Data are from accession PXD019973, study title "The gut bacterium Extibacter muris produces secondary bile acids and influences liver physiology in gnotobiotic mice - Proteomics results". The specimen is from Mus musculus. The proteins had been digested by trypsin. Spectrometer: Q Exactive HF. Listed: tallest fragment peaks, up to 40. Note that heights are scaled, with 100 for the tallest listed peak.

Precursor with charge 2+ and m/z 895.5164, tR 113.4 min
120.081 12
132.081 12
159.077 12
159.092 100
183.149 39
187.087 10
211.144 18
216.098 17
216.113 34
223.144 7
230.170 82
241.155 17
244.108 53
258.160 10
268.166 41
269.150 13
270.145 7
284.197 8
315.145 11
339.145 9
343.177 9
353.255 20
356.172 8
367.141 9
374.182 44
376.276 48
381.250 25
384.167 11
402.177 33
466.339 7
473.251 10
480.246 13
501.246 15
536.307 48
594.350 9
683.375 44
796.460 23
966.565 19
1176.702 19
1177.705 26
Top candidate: SAGWVIPIGLLFC(+57.02)K(+229.16) (confidence 99%)
Modifications: carbamidomethylation on C13 and a TMT 6/10/11-plex tag on K14 | Elemental formula: C83[13C]4H137N18[15N]O19S | Monoisotopic mass: 1789.0163 Da | Bonds covered: 10 of 13 | Precursor neutral mass: 1789.018 Da
Fragment ions:
120.08 Imm-F
159.08 b2
159.09 Imm-W
183.15 int(IP-CO)
211.14 int(IP)
216.10 b3
216.11 int(GW-CO)
230.17 tag ion
244.11 int(GW)
268.17 int(PIG)
284.20 int(IGL)
315.15 int(AGW)
343.18 int(GWV)
374.18 a4
376.28 y1
381.25 int(IPIG)
384.17 b4-H2O
402.18 b4
473.25 a5
501.25 b5
536.31 y2
683.38 y3
796.46 y4
966.57 y6
1176.70 y8
1177.71 y8 iso1